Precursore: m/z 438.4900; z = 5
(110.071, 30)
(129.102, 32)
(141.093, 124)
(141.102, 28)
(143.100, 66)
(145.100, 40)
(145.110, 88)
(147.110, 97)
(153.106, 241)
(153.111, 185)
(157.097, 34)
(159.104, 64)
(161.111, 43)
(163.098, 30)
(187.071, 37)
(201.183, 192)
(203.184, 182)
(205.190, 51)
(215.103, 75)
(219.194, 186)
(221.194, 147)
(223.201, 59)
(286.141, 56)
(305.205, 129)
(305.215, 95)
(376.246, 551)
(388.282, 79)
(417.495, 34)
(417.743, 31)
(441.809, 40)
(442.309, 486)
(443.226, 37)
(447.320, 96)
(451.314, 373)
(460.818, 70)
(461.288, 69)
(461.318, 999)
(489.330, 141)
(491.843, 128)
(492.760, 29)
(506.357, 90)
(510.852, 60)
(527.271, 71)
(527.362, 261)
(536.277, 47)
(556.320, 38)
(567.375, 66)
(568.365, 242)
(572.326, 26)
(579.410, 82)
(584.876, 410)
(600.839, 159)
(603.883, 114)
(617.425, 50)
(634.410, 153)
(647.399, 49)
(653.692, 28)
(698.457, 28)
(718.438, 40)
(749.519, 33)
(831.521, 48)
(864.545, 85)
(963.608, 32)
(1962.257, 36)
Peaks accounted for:
* 451.314 = y1
* 442.309 = y2^2
* 491.843 = y3^2
* 527.362 = y4^2
* 584.876 = y5^2
* 634.410 = y6^2
* 567.375 = y7^3
* 376.246 = b1
* 489.330 = b2
* 461.318 = b3^2
* 510.852 = b4^2
* 568.365 = b5^2
* 603.883 = b6^2
* 187.071 = internal-DA
* 215.103 = internal-VD
* 286.141 = internal-VDA
* 647.399 = internal-K[iTRAQ8plex]VD
* 718.438 = internal-K[iTRAQ8plex]VDA
* 305.215 = tag ion
Candidate peptides: {"[iTRAQ8plex]-AIK[iTRAQ8plex]VDAVK[iTRAQ8plex]K[iTRAQ8plex]": 0.99}
Mods: an iTRAQ 8-plex tag on the N-terminus, an iTRAQ 8-plex tag on K3, an iTRAQ 8-plex tag on K8 and an iTRAQ 8-plex tag on K9
Error: -11.6 ppm
Share of listed intensity explained: 56%
Cleavages seen: 8 of 8

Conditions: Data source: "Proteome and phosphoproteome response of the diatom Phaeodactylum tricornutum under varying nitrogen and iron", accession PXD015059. The origin of the sample is Phaeodactylum tricornutum. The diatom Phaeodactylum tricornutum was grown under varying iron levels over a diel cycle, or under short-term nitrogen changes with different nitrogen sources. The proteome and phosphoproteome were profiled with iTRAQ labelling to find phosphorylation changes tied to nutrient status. Conditions of this sample: material: cells; fraction: fraction 1. The mass spectrometer used for acquisition was LTQ Orbitrap Velos.